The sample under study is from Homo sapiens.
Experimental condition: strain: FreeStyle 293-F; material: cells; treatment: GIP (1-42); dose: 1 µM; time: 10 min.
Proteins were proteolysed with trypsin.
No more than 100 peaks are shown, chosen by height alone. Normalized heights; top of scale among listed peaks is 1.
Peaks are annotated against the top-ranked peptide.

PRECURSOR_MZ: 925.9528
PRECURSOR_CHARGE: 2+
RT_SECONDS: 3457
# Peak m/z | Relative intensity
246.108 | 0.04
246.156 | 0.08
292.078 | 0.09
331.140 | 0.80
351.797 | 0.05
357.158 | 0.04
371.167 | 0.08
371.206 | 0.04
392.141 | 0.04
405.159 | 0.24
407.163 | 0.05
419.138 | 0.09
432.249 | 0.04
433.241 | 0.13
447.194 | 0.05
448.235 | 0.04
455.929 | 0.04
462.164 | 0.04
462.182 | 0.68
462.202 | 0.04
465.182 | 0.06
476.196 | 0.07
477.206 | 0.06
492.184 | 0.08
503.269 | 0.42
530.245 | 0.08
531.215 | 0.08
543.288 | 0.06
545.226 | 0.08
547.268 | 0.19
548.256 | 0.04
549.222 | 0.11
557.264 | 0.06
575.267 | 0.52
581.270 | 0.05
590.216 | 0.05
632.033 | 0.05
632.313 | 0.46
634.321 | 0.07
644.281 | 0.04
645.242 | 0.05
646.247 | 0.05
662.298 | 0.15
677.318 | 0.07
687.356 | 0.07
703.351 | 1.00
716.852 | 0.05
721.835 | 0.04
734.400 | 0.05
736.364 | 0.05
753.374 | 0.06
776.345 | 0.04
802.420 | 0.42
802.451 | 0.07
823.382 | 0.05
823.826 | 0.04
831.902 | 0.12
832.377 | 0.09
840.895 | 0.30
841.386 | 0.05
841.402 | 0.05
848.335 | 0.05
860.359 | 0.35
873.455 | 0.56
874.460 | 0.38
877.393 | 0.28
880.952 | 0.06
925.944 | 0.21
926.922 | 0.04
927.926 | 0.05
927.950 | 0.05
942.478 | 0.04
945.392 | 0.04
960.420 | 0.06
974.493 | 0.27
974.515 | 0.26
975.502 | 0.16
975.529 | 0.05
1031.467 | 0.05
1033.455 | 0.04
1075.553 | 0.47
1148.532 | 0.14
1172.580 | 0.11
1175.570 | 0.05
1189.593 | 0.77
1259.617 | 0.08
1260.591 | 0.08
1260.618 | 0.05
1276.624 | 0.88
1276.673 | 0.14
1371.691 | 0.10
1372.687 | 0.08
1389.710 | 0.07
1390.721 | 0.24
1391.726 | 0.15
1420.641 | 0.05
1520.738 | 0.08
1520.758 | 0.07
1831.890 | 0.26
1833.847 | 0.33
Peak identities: 246.156 -> y2+; 292.078 -> int C(cam)M; 331.140 -> b3+; 405.159 -> int C(cam)ML; 462.182 -> b4+; 503.269 -> y4+; 557.264 -> b5-H2O+; 575.267 -> b5+; 632.313 -> y5+; 644.281 -> b6-H2O+; 662.298 -> b6+; 703.351 -> y6+; 776.345 -> b7+; 802.420 -> y7+; 832.377 -> y15-NH3++; 840.895 -> y15++; 841.402 -> y15++ isotope; 860.359 -> b8-NH3+; 873.455 -> y8+; 874.460 -> y8+ isotope; 877.393 -> b8+; 925.944 -> precursor++; 960.420 -> b9-H2O+; 974.515 -> y9+; 1031.467 -> b10-H2O+; 1075.553 -> y10+; 1148.532 -> b11+; 1172.580 -> y11-NH3+; 1189.593 -> y11+; 1276.624 -> y12+; 1371.691 -> y13-H2O+; 1372.687 -> y13-H2O+ isotope; 1389.710 -> y13+; 1520.758 -> y14+
Rank 1: AVC(cam)MLSNTTAVAEAWAR
How sure: 0.99
Formula: C78H127N23O25S2
Error: +5.2 ppm
Bond coverage: 13 of 16
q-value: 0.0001
Protein: Tubulin alpha-1C chain (TUBA1C, Q9BQE3)
Location: 374-390
Species: Homo sapiens